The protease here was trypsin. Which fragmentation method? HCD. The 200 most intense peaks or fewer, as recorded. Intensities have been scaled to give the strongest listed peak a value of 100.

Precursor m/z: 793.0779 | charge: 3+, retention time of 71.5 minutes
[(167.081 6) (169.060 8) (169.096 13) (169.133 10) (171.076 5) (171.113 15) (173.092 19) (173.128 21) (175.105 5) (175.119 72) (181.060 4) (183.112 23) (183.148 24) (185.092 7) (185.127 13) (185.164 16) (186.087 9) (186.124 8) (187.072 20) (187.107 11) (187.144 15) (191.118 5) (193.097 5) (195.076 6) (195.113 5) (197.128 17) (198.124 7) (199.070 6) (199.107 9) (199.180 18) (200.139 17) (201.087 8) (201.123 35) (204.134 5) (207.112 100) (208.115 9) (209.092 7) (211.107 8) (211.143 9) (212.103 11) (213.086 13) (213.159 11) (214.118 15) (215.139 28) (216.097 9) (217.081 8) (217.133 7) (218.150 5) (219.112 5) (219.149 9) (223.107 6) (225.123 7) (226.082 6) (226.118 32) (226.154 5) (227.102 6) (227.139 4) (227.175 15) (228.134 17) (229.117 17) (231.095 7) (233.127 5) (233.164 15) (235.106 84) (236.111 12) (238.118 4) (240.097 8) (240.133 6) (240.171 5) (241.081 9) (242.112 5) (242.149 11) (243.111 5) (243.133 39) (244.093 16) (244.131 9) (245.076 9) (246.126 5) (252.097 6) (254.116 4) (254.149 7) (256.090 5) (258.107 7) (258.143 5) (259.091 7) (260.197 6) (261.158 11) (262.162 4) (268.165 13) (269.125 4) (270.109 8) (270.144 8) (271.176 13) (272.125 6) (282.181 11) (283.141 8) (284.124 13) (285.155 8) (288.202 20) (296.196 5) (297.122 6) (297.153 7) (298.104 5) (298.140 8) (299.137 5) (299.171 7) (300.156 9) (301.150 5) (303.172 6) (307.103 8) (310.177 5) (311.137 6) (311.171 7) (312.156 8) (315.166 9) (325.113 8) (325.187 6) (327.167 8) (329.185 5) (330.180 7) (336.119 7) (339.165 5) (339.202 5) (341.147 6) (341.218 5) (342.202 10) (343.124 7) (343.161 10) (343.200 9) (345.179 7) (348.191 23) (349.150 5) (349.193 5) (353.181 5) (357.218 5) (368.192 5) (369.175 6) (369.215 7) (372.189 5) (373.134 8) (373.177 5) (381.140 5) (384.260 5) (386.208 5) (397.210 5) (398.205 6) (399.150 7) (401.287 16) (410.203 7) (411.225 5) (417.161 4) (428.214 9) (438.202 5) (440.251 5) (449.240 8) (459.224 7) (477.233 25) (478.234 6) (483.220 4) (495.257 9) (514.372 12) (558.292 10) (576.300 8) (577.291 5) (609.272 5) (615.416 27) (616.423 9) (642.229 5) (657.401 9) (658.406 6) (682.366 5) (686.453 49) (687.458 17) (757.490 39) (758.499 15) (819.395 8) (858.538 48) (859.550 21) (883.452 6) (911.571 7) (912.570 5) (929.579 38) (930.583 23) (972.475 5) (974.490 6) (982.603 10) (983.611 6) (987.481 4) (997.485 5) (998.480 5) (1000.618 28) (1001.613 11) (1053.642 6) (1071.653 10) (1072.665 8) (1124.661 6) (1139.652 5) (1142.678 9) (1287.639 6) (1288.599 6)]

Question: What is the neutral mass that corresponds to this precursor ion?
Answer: The calculation (m/z − 1.00728) × 3 returns 2376.212 Da.

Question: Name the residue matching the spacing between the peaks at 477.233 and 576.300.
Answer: The match is valine (V): gap 99.067, residue mass 99.068.

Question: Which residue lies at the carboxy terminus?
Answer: Arginine [R].

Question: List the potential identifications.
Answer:
1. SFIEVNEEGTEAAAATAATILLR [secure]

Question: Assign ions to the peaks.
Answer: 169.06 = int. EG-H2O | 173.09 = int. AT | 175.12 = y1 | 186.12 = int. VN-CO | 187.07 = int. EG | 187.14 = int. TI-CO | 197.13 = int. TI-H2O | 199.18 = int. IL-CO | 201.09 = int. EA | 201.12 = int. EV-CO | 207.11 = a2 | 208.12 = a2 M+1 | 211.11 = int. EV-H2O | 213.09 = int. TE-H2O | 214.12 = int. VN | 215.14 = int. TI | 216.10 = int. NE-CO | 225.12 = int. IE-H2O | 226.08 = int. NE-H2O | 226.12 = int. AAT-H2O | 227.18 = int. IL | 229.12 = int. EV | 231.10 = int. TE | 233.16 = int. FI-CO | 235.11 = b2 | 236.11 = b2 M+1 | 241.08 = int. EE-H2O | 243.13 = int. IE | 244.09 = int. NE | 244.13 = int. AAT | 259.09 = int. EE | 261.16 = int. FI | 262.16 = int. FI M+1 | 271.18 = y2-NH3 | 272.13 = int. EAA | 285.16 = int. AAAA | 288.20 = y2 | 315.17 = int. AAAT | 330.18 = b3-H2O | 342.20 = int. IEV | 343.16 = int. EVN | 345.18 = int. TAAT | 348.19 = b3 | 349.19 = b3 M+1 | 373.13 = int. NEE | 384.26 = y3-NH3 | 401.29 = y3 | 417.16 = int. EEGT | 449.24 = a4 | 459.22 = b4-H2O | 477.23 = b4 | 478.23 = b4 M+1 | 514.37 = y4 | 558.29 = b5-H2O | 576.30 = b5 | 615.42 = y5 | 616.42 = y5 M+1 | 686.45 = y6 | 687.46 = y6 M+1 | 757.49 = y7 | 758.50 = y7 M+1 | 819.40 = b7 | 858.54 = y8 | 911.57 = y9-H2O | 912.57 = y9-H2O M+1 | 929.58 = y9 | 930.58 = y9 M+1 | 982.60 = y10-H2O | 983.61 = y10-H2O M+1 | 1000.62 = y10 | 1001.61 = y10 M+1 | 1053.64 = y11-H2O | 1071.65 = y11 | 1072.67 = y11 M+1 | 1124.66 = y12-H2O | 1142.68 = y12